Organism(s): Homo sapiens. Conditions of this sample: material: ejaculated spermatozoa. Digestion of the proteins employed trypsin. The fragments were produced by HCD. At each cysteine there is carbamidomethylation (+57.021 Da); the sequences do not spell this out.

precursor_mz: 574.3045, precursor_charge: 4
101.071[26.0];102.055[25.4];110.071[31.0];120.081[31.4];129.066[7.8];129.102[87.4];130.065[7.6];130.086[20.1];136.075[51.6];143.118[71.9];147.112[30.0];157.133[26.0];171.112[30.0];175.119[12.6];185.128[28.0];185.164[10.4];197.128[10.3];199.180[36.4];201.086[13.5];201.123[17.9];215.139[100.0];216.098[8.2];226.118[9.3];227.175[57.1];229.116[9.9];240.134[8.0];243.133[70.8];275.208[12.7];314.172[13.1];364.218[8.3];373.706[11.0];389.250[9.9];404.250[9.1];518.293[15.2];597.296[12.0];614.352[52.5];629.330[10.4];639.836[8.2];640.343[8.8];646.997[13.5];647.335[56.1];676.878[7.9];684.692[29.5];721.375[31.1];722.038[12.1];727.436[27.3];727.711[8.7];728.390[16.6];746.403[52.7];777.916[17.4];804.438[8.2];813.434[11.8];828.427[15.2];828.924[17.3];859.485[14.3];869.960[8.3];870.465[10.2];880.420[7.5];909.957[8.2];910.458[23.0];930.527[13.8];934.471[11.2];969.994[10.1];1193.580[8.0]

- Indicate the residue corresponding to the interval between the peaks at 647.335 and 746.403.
  Gap: 99.068 | Match: valine (V) | Residue mass: 99.068

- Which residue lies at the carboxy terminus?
  It is lysine (K).

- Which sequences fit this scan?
  LELAEMKEKYEAIVEENKK (prob. 0.99)

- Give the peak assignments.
  immonium E = 102.055 | y1-H2O = 129.102 | y1-NH3 = 130.086 | immonium Y = 136.075 | y1 = 147.112 | a2 = 215.139 | b2 = 243.133 | y2 = 275.208 | internal ELA = 314.172 | y6++ = 373.706 | y3 = 389.250 | y4 = 518.293 | y5-H2O = 629.330 | y16+++ = 646.997 | y5 = 647.335 | y17+++ = 684.692 | y18+++ = 727.711 | y6-H2O = 728.390 | y6 = 746.403 | y13++ = 804.438 | y7 = 859.485 | y14++ = 869.960 | y14++ isotope = 870.465 | y8 = 930.527 | y15++ = 934.471 | y16++ = 969.994

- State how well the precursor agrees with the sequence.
  Using the theoretical m/z of 574.3042, one obtains an error of +0.6 ppm.

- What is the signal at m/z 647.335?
  The annotation at m/z 647.335 is y5, which stands for the last 5 residues (EENKK), charge 1+.

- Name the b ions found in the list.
  b2.